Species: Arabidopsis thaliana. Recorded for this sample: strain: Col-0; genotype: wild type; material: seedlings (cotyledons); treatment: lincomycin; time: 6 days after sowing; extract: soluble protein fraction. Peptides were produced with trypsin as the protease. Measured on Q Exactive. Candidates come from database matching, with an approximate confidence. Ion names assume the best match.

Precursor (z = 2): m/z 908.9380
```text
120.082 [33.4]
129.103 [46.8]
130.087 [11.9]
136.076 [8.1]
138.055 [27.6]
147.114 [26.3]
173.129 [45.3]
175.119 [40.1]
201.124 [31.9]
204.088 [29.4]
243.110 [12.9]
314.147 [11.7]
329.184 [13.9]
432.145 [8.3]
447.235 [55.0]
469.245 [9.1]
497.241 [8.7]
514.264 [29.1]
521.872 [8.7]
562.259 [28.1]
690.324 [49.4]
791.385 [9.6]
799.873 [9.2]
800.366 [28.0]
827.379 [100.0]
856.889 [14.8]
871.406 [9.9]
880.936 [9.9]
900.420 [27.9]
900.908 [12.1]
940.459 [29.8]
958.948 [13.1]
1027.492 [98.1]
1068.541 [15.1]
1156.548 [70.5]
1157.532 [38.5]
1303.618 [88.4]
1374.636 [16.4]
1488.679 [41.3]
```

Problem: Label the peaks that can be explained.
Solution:
120.082: imm. F
173.129: a2
175.119: y1
201.124: b2
243.110: internal QN
314.147: internal QNA
329.184: b3
447.235: y4
497.241: b5-NH3
514.264: b5
562.259: y5
690.324: y6
799.873: y14-H2O^2
800.366: y14-NH3^2
827.379: y7
856.889: y15-NH3^2
900.420: precursor-NH3^2
940.459: y8
1027.492: y9
1156.548: y10
1303.618: y11
1374.636: y12
1488.679: y13

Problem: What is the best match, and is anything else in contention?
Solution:
- SLQNAFESIHQDNSAR (confidence 99%)